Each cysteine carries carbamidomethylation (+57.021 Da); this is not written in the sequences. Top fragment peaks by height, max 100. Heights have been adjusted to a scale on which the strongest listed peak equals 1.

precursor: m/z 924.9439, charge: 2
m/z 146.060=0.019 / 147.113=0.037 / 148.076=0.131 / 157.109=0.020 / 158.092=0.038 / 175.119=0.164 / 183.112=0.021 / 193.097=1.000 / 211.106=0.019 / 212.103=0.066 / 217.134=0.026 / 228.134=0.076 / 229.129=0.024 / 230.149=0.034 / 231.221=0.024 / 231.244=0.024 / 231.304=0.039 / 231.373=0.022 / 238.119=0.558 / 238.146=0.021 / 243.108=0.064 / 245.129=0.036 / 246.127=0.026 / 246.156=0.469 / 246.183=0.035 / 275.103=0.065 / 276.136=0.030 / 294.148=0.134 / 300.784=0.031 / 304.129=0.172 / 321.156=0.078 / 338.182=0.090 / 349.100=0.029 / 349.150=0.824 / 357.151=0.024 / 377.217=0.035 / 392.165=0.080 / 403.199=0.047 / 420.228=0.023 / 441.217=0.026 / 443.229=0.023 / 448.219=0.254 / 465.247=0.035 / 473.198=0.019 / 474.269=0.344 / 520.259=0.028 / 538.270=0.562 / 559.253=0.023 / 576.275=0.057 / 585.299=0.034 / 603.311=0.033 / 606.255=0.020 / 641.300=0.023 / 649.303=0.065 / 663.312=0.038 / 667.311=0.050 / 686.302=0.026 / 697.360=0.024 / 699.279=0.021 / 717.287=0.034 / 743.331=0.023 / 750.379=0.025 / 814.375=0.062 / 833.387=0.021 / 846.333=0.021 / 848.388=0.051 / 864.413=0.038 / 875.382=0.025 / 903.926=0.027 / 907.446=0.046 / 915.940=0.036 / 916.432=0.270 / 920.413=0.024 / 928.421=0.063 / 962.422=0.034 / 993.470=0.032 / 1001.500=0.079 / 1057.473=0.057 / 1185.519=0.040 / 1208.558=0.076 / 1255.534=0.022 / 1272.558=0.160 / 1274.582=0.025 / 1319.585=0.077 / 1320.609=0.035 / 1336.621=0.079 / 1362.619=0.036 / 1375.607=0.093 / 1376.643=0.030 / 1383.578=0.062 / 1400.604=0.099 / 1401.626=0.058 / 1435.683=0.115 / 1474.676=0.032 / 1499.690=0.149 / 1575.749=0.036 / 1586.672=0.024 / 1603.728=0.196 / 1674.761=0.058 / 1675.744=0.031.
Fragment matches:
| m/z | ion |
|---|---|
| 175.119 | y1 |
| 246.156 | y2 |
| 474.269 | y4 |
| 603.311 | y5 |
| 1001.500 | y9 |
| 243.108 | b2 |
| 357.151 | b3 |
| 697.360 | b6 |
| 848.388 | b7 |
| 962.422 | b8 |
| 1375.607 | b12 |
| 1474.676 | b13 |
| 1603.728 | b14 |
| 1674.761 | b15 |
| 157.109 | y1-H2O |
| 158.092 | y1-NH3 |
| 229.129 | y2-NH3 |
| 585.299 | y5-H2O |
| 1362.619 | y12-NH3 |
| 915.940 | precursor-H2O^2 |
| 916.432 | precursor-NH3^2 |
Putative IDs: {"NQNINLENNLGEVEAR and a sodium ion in place of a proton (+21.982 Da), position not fixed by the fragments": 0.90}
From protein: Keratin, type I cytoskeletal 18 (Krt18, Q5BJY9) | Organism: Rattus norvegicus | Precursor neutral mass: 1847.873 Da

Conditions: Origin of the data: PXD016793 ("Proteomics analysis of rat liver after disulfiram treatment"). Species: Rattus norvegicus. Liver homogenized in sodium deoxycholate buffer, reduced/alkylated (TCEP, chloroacetamide), trypsin digested, SDB-RPS StageTip cleanup; nanoLC C18 120 min gradient, Q Exactive HF-X DDA top20 HCD positive mode; MaxQuant LFQ. Conditions of this sample: strain: Sprague-Dawley; material: liver; treatment: disulfiram; dose: 100 mg/kg body weight; medium: standard diet; time: 12 weeks. The proteins were cleaved with trypsin. Fragmented using HCD.